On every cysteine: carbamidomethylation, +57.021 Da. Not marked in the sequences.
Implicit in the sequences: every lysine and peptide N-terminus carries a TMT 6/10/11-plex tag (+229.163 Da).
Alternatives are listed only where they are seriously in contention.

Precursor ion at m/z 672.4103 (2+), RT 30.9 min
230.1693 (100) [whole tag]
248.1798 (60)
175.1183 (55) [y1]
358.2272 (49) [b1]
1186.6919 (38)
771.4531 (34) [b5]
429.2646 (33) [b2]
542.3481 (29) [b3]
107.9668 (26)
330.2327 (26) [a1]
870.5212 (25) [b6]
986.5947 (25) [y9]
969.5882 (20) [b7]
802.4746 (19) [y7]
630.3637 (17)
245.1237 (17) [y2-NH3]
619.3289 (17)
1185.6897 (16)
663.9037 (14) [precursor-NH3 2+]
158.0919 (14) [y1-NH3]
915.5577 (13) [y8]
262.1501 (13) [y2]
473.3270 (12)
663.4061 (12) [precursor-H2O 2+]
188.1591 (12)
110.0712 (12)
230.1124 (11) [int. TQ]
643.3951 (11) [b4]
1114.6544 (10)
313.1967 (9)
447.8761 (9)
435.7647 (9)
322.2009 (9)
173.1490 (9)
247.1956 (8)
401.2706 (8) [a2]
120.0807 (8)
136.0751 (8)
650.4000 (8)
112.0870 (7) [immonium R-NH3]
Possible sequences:
- QAITQVVISR, 0.99
Modified residues: only the fixed ones | Molecular formula: C56[13C]4H107N16[15N]O17 | Calculated monoisotopic mass: 1342.8135 Da | Intensity explained: 64% | Backbone bonds with an ion: 9 of 9 | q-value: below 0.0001 | Protein: Sideroflexin-1 (Sfxn1, Q99JR1) | Residues: 224-233 | Taxon: Mus musculus | Precursor neutral mass: 1342.806 Da

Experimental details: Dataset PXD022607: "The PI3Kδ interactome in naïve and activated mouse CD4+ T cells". The sample is from Mus musculus. Experimental condition: material: CD4+ T cell blasts; extract: streptavidin affinity purification; mixed: p110δ-AviTag vs control pull-down, unstimulated vs TCR-stimulated. Protease: trypsin. Fragment spectra were generated by HCD and measured on Q Exactive Plus.